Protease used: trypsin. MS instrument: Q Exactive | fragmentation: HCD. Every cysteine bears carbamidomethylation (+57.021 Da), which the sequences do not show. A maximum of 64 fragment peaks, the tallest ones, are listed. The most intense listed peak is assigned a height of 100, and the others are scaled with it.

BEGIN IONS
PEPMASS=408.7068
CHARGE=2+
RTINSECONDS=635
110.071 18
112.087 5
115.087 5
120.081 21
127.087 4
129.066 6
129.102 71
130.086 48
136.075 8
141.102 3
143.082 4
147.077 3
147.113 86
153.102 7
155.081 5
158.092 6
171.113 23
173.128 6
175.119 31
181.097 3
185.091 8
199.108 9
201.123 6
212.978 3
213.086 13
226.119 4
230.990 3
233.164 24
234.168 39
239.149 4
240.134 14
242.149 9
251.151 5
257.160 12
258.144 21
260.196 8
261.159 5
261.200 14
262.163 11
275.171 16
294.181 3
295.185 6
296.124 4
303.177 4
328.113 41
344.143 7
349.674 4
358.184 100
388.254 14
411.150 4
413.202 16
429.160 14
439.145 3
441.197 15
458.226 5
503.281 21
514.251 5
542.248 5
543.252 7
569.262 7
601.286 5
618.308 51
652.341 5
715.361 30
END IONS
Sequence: TPDDIQK
Estimated confidence: good
Runners-up: n/a
Error: -4.2 ppm
Bond coverage: 6 of 6
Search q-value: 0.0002
Observed mass: 815.399 Da
Identified fragments: 129.102 y1-H2O, 130.086 y1-NH3, 147.113 y1, 171.113 a2, 181.097 b2-H2O, 185.091 int. PD-CO, 199.108 b2, 213.086 int. PD, 242.149 int. IQ, 257.160 y2-H2O, 258.144 y2-NH3, 275.171 y2, 296.124 b3-H2O, 328.113 int. PDD, 344.143 int. DDI, 349.674 y6-NH3++, 358.184 y6++, 388.254 y3, 411.150 b4-H2O, 429.160 b4, 441.197 int. PDDI, 503.281 y4, 514.251 a5, 542.248 b5, 601.286 y5-NH3, 618.308 y5, 715.361 y6